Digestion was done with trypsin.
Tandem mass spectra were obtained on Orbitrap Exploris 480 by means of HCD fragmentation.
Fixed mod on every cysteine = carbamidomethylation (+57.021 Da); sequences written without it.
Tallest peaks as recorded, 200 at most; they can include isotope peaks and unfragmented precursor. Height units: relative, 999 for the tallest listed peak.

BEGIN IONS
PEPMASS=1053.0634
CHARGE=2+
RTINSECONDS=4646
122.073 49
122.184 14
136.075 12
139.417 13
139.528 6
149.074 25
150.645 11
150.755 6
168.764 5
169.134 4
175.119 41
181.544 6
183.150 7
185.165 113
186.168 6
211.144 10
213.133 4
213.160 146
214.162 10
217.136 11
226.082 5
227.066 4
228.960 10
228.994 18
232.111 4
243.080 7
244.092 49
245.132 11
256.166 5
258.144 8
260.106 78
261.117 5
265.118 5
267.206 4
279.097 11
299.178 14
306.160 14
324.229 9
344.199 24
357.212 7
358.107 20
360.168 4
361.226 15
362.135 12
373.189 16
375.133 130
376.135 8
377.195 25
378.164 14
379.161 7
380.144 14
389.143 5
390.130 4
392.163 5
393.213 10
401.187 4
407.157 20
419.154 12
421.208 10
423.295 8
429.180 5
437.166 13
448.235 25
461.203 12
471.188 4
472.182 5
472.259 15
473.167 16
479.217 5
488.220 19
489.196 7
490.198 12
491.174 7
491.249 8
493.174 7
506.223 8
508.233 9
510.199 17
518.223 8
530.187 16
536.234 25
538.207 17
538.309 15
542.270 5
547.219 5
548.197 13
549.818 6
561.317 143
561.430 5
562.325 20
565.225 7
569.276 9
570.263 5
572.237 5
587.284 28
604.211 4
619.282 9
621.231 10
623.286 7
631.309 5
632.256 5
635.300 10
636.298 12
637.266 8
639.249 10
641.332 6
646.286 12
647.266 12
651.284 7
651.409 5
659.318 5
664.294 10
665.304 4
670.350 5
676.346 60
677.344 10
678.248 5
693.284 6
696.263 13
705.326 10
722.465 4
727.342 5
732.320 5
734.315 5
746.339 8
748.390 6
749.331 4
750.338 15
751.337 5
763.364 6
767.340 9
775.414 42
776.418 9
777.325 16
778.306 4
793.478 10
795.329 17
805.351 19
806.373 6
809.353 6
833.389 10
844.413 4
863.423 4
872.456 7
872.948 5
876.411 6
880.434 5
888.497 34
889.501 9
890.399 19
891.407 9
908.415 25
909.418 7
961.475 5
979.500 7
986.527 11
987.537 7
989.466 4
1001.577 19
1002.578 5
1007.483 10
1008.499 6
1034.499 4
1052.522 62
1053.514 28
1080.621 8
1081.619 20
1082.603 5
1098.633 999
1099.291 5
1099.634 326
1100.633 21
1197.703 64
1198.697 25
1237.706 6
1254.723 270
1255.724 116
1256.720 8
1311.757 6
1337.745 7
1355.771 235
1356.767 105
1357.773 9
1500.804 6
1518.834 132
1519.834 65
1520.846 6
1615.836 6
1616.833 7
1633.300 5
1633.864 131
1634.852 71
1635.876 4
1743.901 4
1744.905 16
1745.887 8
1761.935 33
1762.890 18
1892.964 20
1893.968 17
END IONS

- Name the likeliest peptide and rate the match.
    VIMQDYTGVPLLVDLAAMR 0.99

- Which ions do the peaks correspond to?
  y1 (175.119), y2 (306.160), y3 (377.195), y4 (448.235), y5 (561.317), y6 (676.346), y7 (775.414), y8 (888.497), y9 (1001.577), y10 (1098.633), y10 2+ (549.818), y11 (1197.703), y12 (1254.723), y13 (1355.771), y14 (1518.834), y15 (1633.864), y16 (1761.935), y17 (1892.964), b2 (213.160), b3 (344.199), b4 (472.259), b5 (587.284), b8 (908.415), b9 (1007.483), y3-NH3 (360.168), y6-NH3 (659.318), y10-H2O (1080.621), y10-NH3 (1081.619), y12-NH3 (1237.706), y13-H2O (1337.745), y15-H2O (1615.836), y16-H2O (1743.901), y16-NH3 (1744.905), y16-H2O 2+ (872.456), b5-H2O (569.276), b5-NH3 (570.263), b7-H2O (833.389), b8-H2O (890.399), b9-H2O (989.466), a2 (185.165), PL-CO internal (183.150), PL internal (211.144), IM-CO internal (217.136), MQ-CO internal (232.111), QD internal (244.092), IM internal (245.132), LAA internal (256.166), TGV internal (258.144), MQ internal (260.106), YT internal (265.118), DY internal (279.097), PLL internal (324.229), DYT-H2O internal (362.135), IMQ internal (373.189), MQD internal (375.133), DYT internal (380.144), QDY internal (407.157), YTGV internal (421.208), VPLL internal (423.295), DYTG internal (437.166), IMQD internal (488.220), PLLVDL internal (651.409), Imm-Y (136.075), a2 M+1 (186.168), b2 M+1 (214.162), MQD internal M+1 (376.135), y5 M+1 (562.325), y6 M+1 (677.344), y7 M+1 (776.418), y8 M+1 (889.501), b8-H2O M+1 (891.407), b8 M+1 (909.418), y9 M+1 (1002.578), y10 M+1 (1099.634), y10 M+2 (1100.633), y11 M+1 (1198.697), y12 M+1 (1255.724), y12 M+2 (1256.720), y13 M+1 (1356.767), y13 M+2 (1357.773), y14 M+1 (1519.834), y14 M+2 (1520.846), y15-H2O M+1 (1616.833), y17 M+1 (1893.968)

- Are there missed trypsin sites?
  Missed sites: 0.

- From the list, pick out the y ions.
  y1, y2, y3, y4, y5, y6, y7, y8, y9, y10, y11, y12, y13, y14, y15, y16 and y17.